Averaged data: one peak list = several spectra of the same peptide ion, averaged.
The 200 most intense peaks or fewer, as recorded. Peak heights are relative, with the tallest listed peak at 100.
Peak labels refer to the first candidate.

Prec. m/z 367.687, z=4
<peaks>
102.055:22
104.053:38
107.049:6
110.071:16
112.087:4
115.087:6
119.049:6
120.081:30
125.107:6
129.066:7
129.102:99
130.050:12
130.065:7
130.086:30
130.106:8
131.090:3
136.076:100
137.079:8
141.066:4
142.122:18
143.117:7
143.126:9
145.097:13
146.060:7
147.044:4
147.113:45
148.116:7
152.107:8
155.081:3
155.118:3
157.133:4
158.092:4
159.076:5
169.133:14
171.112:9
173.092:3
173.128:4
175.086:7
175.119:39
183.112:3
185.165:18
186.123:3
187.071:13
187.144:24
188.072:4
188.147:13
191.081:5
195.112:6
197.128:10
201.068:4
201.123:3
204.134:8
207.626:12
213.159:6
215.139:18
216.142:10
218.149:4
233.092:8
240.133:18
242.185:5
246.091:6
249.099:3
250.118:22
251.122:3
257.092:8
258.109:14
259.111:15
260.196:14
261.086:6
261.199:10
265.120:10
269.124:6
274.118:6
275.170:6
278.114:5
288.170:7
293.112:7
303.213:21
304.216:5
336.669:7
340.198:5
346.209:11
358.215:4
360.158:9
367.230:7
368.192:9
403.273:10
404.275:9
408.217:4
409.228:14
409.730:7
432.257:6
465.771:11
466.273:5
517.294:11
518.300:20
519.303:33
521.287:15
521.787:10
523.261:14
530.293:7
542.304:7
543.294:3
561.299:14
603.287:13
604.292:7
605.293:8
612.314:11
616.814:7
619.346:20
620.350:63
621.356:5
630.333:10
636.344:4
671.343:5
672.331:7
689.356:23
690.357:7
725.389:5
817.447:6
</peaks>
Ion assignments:
y1: 175.119
y2: 303.213
y3: 432.257
y4: 561.299
y5: 689.356
y6: 817.447
y6++: 409.228
y7++: 465.771
y8++: 530.293
y9+++: 408.217
b2: 246.091
y1-NH3: 158.092
y3-H2O++: 207.626
y4-H2O: 543.294
y5-H2O: 671.343
y5-NH3: 672.331
y5-NH3++: 336.669
y8-H2O++: 521.287
imm E: 102.055
imm M: 104.053
imm R-NH3: 112.087
imm Y: 136.076
imm Y isotope: 137.079
y2 isotope: 304.216
y6++ isotope: 409.730
y7++ isotope: 466.273
y8-H2O++ isotope: 521.787
y5 isotope: 690.357
Candidates, best first:
  MNYEIKQEEKR - 0.99
Mods: none; Explained intensity: 28%; Bond coverage: 9 of 10; Organism: Escherichia coli; Residues whose order the peaks leave open: M1-N2

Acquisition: The biological material was derived from Escherichia coli. The peptide ions were fragmented by HCD.